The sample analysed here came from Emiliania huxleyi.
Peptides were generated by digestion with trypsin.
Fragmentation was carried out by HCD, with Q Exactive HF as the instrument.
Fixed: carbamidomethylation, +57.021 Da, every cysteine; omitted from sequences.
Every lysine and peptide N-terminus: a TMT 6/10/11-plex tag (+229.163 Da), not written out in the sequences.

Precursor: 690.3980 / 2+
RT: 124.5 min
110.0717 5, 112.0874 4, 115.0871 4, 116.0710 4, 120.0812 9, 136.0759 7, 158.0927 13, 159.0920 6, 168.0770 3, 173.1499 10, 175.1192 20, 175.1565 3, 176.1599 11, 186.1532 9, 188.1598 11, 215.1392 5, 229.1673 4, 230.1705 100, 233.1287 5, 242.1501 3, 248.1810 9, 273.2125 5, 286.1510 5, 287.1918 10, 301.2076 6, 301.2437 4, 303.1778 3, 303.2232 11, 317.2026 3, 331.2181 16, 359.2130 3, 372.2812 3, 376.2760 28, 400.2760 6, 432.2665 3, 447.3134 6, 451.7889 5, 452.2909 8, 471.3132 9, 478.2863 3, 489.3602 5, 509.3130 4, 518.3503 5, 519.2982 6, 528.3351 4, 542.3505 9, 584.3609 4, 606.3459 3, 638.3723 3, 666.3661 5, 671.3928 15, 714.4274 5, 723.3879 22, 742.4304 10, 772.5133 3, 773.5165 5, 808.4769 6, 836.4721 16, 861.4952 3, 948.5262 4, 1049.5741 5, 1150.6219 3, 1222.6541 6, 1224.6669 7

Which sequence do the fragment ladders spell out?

Precursor m/z 690.3980, charge 2+, neutral mass 1378.781 Da.

We read the y series from the C-terminus, starting from water plus a proton (19.018):
y1 175.1192: +156.1014 = R
y 303.1778: +128.0586 = perhaps Q, or A + G (order unknown)
y 714.4274: +411.2496 = a stretch of undetermined residues
y 861.4952: +147.0678 = F
y 948.5262: +87.0310 = S
y 1049.5741: +101.0479 = T
Remainder from the last y ion to MH+: 330.21 = T with the terminal +229.16

Take a proton (1.007) as the start and read the b series from the N-terminus:
b1 331.2181: +330.2108 = T with the terminal +229.16
b2 432.2665: +101.0484 = T
b3 519.2982: +87.0317 = S
b4 666.3661: +147.0679 = F
b5 723.3879: +57.0218 = G
b6 836.4721: +113.0842 = L/I

From b 836.4721, y 303.1778 and the neutral mass: 241.15 = perhaps L/I + Q (order unknown)

Combined: TTSFGL(241.15 Da)(128.0586 Da)R. These steps give only the mass of each gap. Each L may be isoleucine.

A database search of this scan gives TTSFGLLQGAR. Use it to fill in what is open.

LQ accounts for the 241.15 gap (calc. 241.143).
GA accounts for the 128.0586 gap (calc. 128.059).
Total: 1378.777 Da calculated, 1378.781 Da from the precursor.

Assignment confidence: 0.99
Identified fragments: y1 (175.12); y3 (303.18); y7 (714.43); y8 (861.50); y9 (948.53); y10 (1049.57); b1 (331.22); b2 (432.27); b3 (519.30); b4 (666.37); b5 (723.39); b6 (836.47); y1-NH3 (158.09); y3-NH3 (286.15); a1 (303.22); a4 (638.37); a6 (808.48); Imm-R-NH3 (112.09); Imm-F (120.08); intact tag (230.17)